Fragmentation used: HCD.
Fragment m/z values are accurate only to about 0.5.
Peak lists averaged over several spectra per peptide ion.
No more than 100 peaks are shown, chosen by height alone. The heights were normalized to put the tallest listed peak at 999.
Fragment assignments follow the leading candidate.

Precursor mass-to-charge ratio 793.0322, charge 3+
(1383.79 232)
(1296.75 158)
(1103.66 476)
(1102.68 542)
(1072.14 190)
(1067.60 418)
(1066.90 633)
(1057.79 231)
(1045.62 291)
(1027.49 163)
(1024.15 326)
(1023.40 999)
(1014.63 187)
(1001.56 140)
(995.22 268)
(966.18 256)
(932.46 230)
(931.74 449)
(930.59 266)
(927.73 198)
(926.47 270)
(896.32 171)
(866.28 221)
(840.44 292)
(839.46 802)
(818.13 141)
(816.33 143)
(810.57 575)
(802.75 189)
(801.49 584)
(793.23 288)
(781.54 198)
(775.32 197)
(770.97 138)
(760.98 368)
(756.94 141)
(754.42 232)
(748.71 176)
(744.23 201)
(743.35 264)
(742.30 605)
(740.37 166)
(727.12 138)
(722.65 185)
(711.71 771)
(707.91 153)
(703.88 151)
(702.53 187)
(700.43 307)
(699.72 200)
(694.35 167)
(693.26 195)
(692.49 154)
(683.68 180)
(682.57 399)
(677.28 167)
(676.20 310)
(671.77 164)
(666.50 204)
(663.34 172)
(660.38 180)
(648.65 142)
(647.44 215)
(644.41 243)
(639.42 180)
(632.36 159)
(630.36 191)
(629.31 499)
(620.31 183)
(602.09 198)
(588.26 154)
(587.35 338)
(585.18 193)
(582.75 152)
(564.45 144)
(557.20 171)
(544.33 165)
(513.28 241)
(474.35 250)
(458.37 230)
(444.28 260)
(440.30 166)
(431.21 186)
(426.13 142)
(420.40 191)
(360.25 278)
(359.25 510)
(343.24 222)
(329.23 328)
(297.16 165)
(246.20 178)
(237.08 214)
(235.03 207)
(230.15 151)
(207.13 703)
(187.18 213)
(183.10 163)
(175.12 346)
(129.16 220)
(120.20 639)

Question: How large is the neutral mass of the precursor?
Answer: With 1.00728 as the proton mass, (m/z − 1.00728) × 3 = 2376.075 Da.

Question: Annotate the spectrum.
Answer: 120.20 (Imm-F), 175.12 (y1), 207.13 (a2), 235.03 (b2), 246.20 (y2), 359.25 (y3), 474.35 (y4), 587.35 (y5), 588.26 (y5 M+1), 620.31 (y11²⁺), 629.31 (b6), 630.36 (b6 M+1), 660.38 (b7-H3PO4), 692.49 (y13²⁺), 700.43 (y6), 711.71 (b20³⁺ or y21-H3PO4³⁺), 742.30 (y14²⁺), 801.49 (y7), 810.57 (y15²⁺), 839.46 (b16²⁺), 930.59 (y8), 931.74 (y17²⁺), 966.18 (y18-H3PO4²⁺), 1045.62 (y9), 1072.14 (y20²⁺), 1102.68 (y10), 1103.66 (y10 M+1), 1296.75 (y12), 1383.79 (y13)

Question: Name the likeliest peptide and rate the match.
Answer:
  FSGGS[Phospho]LEHVSGHGDETLLDIAR	90%
  FS[Phospho]GGSLEHVSGHGDETLLDIAR	10%
The doubt is over which residue is modified.

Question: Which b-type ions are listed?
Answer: b2, b6 and b16.

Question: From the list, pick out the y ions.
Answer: y1, y2, y3, y4, y5, y6, y7, y8, y9, y10, y11, y12, y13, y14, y15, y17 and y20.